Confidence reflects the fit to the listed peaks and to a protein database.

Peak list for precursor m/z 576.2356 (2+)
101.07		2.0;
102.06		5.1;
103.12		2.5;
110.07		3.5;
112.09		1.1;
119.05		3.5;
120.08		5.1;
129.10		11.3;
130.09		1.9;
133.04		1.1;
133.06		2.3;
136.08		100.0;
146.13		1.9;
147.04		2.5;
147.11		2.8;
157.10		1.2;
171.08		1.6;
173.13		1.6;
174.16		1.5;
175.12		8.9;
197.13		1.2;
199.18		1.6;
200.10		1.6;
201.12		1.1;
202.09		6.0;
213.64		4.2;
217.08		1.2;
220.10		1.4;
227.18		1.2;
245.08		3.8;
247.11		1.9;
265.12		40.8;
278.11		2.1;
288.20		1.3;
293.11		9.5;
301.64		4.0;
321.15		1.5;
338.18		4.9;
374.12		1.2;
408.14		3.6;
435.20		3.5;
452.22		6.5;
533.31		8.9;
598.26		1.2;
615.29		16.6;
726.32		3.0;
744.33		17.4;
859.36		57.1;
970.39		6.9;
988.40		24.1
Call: YEDEYNYR (99%)
Mods: none | Chemical formula: C51H66N12O19 | Precursor error: -0.1 ppm | Intensity explained: 80% | Bonds covered: 7 of 7 | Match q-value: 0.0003 | Neutral mass: 1150.457 Da
Peak identities: 175.12: y1, 338.18: y2, 452.22: y3, 615.29: y4, 744.33: y5, 859.36: y6, 988.40: y7, 293.11: b2, 408.14: b3, 321.15: y2-17, 435.20: y3-17, 598.26: y4-17, 726.32: y5-18, 970.39: y7-18, 265.12: a2, 217.08: internal ED-28, 245.08: internal ED, 278.11: internal YN, 374.12: internal EDE, 102.06: imm. E, 112.09: imm. R-17, 136.08: imm. Y

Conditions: Derived from Xenopus laevis. The sample: material: calvaria bone (frontoparietal); time: stage NF60 (metamorphic tadpole). Protease used: trypsin. Instrument: Q Exactive HF-X. The software merged each recognised isotope cluster into one peak at charge 1.